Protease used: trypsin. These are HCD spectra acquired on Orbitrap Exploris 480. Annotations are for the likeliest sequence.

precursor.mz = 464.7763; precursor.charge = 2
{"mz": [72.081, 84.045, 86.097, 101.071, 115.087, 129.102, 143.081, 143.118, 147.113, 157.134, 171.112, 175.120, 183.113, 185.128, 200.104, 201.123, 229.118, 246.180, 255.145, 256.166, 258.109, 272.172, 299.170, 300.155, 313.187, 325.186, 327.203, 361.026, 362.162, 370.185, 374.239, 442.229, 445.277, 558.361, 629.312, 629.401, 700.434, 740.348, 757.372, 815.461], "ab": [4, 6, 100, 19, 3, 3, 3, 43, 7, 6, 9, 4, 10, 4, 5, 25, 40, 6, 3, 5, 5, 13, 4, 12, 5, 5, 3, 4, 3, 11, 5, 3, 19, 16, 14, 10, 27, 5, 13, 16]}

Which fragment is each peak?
[(147.113, "y1"), (246.180, "y2"), (374.239, "y3"), (445.277, "y4"), (558.361, "y5"), (629.401, "y6"), (700.434, "y7"), (815.461, "y8"), (229.118, "b2"), (300.155, "b3"), (129.102, "y1-H2O"), (201.123, "a2"), (115.087, "internal-AA-CO"), (143.081, "internal-AA"), (157.134, "internal-AI-CO"), (185.128, "internal-AI"), (200.104, "internal-AQ"), (256.166, "internal-AAI"), (258.109, "internal-DAA"), (299.170, "internal-AQV"), (313.187, "internal-IAQ"), (327.203, "internal-AAIA"), (72.081, "imm. V"), (84.045, "imm. Q-NH3"), (86.097, "imm. L/I"), (101.071, "imm. Q")]

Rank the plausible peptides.
LDAAIAQVK - 99%

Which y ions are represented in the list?
y1, y2, y3, y4, y5, y6, y7 and y8.